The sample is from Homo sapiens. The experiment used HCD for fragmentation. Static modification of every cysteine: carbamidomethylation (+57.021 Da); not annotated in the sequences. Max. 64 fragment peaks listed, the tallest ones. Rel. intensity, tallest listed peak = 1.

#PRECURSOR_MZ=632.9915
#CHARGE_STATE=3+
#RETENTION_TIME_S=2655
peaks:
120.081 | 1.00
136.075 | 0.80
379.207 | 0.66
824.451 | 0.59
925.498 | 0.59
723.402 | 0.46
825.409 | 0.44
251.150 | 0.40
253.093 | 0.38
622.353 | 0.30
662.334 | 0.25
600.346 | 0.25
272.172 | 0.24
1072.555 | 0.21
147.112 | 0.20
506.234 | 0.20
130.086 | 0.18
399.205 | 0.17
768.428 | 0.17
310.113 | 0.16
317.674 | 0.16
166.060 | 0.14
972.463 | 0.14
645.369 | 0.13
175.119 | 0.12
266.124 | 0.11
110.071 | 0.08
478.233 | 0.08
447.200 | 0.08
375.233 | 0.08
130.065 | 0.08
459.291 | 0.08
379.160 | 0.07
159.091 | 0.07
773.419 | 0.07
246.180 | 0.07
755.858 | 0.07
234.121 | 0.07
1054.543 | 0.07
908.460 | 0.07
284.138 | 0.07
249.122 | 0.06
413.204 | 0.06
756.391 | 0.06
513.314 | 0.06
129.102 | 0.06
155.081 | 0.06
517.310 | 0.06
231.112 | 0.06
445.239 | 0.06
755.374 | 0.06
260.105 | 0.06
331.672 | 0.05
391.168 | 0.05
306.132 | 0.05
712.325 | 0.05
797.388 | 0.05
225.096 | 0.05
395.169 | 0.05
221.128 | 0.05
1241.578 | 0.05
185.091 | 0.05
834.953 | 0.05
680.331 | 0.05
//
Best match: IHQPWYFTTTYNVVK
Probability: 99%
Modified residues: none; Molecular formula: C92H129N21O23; Mass error: -2.3 ppm; Intensity explained: 68%; Backbone bonds with an ion: 11 of 14; Organism: Homo sapiens; Neutral mass: 1895.953 Da; Order not fixed by the main ion series: I1-H2, P4-W5, N12-V13
Peaks accounted for:
- imm. F, 120.081
- imm. Y, 136.075
- b3, 379.207
- y7, 824.451
- y8, 925.498
- y6, 723.402
- b6, 825.409
- b2, 251.150
- y5, 622.353
- b5, 662.334
- y9, 1072.555
- y1, 147.112
- y1-NH3, 130.086
- b7, 972.463
- int(HQ), 266.124
- imm. H, 110.071
- int(PWY), 447.200
- y4, 459.291
- int(TYN), 379.160
- imm. W, 159.091
- y2, 246.180
- y9-H2O, 1054.543
- y8-NH3, 908.460
- int(PW), 284.138
- int(FT), 249.122
- b6++, 413.204
- y1-H2O, 129.102
- int(FT-H2O), 231.112
- b5++, 331.672
- int(FT-CO), 221.128